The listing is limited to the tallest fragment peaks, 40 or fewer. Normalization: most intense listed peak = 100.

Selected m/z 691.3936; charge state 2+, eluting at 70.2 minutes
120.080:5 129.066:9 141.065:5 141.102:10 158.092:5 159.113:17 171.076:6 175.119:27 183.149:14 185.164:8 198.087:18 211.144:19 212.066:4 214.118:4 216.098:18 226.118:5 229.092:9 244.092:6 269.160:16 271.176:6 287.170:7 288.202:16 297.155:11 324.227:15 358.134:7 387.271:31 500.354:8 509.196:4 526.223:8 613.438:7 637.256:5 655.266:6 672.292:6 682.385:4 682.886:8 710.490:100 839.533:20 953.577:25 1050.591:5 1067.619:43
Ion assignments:
y1 +R 175.12
y2 +L 288.20
y3 +V 387.27
y4 +I 500.35
y5 +L 613.44
y6 +P 710.49
y7 +E 839.53
y8 +N 953.58
y9 +N 1067.62
b2 +AG 129.07
b3 +S 216.10
b7 672.29
y1-17 158.09
y2-17 271.18
y9-17 1050.59
b3-18 198.09
b4-18 297.16
b6-17 526.22
b7-17 655.27
p-18^2 682.39
PL-28 internal 183.15
PL internal 211.14
VN internal 214.12
NN internal 229.09
NE internal 244.09
PLI internal 324.23
NNE internal 358.13
Proposed sequence: AGSVNNEPLIVLR
Estimated confidence: 0.99
Molecular formula: C60H104N18O19; Theoretical neutral mass: 1380.7725 Da; Error: +0.1 ppm; Intensity explained: 82%; Cleavages seen: 11 of 12; Protein: UNC-52/Perlecan, putative (Bm8494, A0A4E9FES7); Position in protein: 518-530; Measured neutral mass: 1380.773 Da; Termini: one end was not made by the enzyme; Stretches of unproven order: A1-G2

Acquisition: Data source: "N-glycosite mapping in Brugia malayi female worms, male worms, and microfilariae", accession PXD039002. Species: Brugia malayi. Conditions of this sample: material: whole worms; time: adult female; treatment: PNGase F deglycosylation in 18O water; extract: total tryptic peptides (no enrichment). The proteins had been digested by trypsin. The instrument was Q Exactive, and the fragmentation method was HCD.